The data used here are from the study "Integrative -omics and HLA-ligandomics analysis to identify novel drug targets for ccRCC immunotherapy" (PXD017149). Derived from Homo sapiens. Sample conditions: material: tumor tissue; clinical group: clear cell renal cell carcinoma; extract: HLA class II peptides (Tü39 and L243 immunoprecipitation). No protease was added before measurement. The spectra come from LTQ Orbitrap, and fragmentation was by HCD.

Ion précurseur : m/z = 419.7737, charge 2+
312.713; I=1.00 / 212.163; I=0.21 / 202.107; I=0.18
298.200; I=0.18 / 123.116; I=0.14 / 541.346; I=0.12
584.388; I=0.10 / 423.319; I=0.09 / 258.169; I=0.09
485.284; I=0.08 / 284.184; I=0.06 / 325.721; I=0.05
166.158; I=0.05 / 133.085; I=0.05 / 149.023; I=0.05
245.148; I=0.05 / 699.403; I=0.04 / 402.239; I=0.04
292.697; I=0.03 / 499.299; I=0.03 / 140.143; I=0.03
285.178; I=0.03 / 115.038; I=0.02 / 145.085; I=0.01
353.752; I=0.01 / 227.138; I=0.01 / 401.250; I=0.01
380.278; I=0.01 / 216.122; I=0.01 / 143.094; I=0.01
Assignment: no peptide assigned
Observed mass: 837.533 Da